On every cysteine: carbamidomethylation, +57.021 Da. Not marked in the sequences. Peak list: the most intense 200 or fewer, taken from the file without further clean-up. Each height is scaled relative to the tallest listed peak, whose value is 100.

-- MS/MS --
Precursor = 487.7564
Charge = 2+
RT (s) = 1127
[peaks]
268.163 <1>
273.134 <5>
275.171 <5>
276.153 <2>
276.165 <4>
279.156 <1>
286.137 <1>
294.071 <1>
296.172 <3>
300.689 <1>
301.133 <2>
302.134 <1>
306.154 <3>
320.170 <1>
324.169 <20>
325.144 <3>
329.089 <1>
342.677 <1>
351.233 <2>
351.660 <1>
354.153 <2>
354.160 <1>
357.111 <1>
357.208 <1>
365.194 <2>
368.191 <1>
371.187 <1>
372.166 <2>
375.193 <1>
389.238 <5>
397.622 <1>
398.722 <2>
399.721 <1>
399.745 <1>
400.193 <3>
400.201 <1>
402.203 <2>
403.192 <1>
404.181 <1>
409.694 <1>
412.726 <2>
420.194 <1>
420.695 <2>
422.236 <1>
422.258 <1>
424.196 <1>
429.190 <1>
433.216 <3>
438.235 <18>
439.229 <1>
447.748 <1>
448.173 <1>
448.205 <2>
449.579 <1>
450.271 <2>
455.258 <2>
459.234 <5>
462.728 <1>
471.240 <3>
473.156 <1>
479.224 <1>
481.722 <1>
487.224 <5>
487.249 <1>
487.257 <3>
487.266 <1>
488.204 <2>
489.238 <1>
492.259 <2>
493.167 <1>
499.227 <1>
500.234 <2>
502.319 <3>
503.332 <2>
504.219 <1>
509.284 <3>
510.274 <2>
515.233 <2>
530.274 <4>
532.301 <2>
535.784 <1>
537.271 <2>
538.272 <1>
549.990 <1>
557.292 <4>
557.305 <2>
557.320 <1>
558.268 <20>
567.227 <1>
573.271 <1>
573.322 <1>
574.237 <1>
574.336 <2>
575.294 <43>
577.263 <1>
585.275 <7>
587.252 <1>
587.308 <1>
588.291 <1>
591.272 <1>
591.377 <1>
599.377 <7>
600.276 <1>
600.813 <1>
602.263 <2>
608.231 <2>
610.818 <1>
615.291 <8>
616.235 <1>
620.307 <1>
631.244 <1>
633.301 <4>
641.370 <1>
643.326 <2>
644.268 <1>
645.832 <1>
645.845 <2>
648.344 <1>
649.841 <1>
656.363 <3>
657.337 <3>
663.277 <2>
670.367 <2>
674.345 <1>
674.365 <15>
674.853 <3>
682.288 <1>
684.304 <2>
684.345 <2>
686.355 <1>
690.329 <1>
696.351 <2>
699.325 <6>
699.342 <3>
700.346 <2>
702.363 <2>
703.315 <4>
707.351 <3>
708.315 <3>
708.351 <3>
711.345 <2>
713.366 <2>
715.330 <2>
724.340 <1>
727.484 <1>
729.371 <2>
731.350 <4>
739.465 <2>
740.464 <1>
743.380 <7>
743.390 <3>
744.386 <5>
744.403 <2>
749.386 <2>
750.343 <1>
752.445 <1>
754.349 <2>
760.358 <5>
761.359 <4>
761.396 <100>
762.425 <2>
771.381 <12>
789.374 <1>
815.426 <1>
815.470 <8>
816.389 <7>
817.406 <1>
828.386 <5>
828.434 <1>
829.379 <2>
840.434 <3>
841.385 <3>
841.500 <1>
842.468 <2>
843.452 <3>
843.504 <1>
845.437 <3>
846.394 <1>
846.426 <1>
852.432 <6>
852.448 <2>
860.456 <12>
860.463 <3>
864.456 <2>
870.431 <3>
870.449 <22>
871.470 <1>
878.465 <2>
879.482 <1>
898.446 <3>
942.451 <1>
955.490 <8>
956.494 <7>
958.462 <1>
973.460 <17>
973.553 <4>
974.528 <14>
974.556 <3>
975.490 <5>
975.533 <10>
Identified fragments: y3 = 275.171; y4 = 438.235; y5 = 575.294; y6 = 674.365; y7 = 761.396; y8 = 860.463; b7 = 771.381; y5-NH3 = 558.268; y6-NH3 = 657.337; y7-H2O = 743.380; b7-NH3 = 754.349; int SVH-H2O = 306.154; int SVH = 324.169; int HYA = 372.166; int VHY = 400.201; int HYAG = 429.190; y7-H2O iso1 = 744.386
Interpretation: NVSVHYAGK - 99%
PTMs: none; Theoretical neutral mass: 973.4981 Da; Bonds covered: 7 of 8; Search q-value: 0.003; Neutral mass: 973.498 Da

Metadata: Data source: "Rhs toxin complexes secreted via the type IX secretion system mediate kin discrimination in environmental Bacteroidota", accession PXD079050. The sample comes from Chryseobacterium nematophagum. Recorded for this sample: material: culture supernatant (secreted proteins); time: overnight culture; extract: TCA precipitation. Peptides were produced with trypsin as the protease. MS instrument: timsTOF HT.